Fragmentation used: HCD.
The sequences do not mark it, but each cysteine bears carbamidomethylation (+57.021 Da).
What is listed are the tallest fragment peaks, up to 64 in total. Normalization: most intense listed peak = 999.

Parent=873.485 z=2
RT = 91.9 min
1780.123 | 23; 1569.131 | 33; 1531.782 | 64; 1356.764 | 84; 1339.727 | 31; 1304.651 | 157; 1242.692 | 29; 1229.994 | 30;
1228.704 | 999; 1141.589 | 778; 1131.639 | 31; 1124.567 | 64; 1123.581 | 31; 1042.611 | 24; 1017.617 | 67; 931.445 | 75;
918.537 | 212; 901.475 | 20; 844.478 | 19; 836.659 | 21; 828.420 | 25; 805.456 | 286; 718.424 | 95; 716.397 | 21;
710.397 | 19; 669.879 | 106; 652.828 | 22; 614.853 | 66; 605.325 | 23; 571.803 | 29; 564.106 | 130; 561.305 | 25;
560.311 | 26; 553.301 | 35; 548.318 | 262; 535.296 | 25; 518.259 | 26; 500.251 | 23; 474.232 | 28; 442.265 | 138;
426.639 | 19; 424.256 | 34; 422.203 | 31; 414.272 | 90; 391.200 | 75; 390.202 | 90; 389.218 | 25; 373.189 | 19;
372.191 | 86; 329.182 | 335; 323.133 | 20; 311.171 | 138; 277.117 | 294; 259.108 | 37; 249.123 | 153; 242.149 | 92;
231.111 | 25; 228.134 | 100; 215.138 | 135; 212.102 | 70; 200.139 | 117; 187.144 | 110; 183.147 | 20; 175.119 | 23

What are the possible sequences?
EFIQPNVISGIPIYR
Certainty: high, 99%

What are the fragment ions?
1228.704	y11+
277.117	b2+
805.456	y7+
548.318	y4+
918.537	y8+
249.123	a2+
311.171	PNV internal
669.879	y12-H2O++
718.424	y6+
242.149	IQ internal
390.202	b3+
372.191	b3-H2O+
1356.764	y12+
212.102	PN internal
1017.617	y9+
614.853	y11++
259.108	b2-H2O+
424.256	PNVI internal
1131.639	y10+
1339.727	y12-NH3+
518.259	b4+
828.420	b7+
389.218	FIQ internal
175.119	y1+
500.251	b4-H2O+

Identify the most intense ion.
The ion observed at m/z 1228.704 is y11+. It represents the last 11 residues (PNVISGIPIYR), charge 1+.

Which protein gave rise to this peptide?
2-oxoisovalerate dehydrogenase subunit alpha, mitochondrial (BCKDHA, P12694), residues 66 to 80.

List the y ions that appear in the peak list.
y1, y4, y6, y7, y8, y9, y10, y11 and y12.

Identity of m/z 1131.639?
Identity of m/z 1131.639: y10+ - the last 10 residues (NVISGIPIYR), charge 1+.